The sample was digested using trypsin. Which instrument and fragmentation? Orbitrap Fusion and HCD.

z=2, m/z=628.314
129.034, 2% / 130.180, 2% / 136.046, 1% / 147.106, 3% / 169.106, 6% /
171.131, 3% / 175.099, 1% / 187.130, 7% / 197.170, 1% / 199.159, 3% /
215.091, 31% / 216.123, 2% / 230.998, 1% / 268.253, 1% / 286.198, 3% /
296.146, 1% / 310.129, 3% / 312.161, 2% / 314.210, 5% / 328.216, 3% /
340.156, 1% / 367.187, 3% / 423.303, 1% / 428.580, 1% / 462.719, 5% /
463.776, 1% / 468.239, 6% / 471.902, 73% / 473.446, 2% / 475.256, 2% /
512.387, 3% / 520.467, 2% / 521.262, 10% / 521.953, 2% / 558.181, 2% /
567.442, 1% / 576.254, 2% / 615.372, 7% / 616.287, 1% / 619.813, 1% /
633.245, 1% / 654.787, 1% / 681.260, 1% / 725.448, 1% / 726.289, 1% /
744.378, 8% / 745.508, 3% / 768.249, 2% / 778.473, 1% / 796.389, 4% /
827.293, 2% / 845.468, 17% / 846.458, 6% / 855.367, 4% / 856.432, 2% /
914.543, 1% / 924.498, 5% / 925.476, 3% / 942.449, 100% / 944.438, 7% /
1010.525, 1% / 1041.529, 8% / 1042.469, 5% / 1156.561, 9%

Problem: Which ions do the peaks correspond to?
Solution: y1 (147.106), y3 (367.187), y4 (468.239), y6 (744.378), y8 (942.449), y9 (1041.529), y9++ (521.262), y10 (1156.561), y8-H2O++ (462.719), precursor-NH3++ (619.813), internal PTEFT (576.254)

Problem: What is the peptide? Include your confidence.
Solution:
- VDVPTEFTGYK	high

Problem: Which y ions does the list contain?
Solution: y1, y3, y4, y6, y8, y9 and y10.

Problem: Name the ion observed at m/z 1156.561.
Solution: m/z 1156.561 = y10; the last 10 residues (DVPTEFTGYK), charge 1+.

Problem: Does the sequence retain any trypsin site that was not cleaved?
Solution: No missed sites.

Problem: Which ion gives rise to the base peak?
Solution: At m/z 942.449 the ion is y8, which denotes the last 8 residues (PTEFTGYK), charge 1+.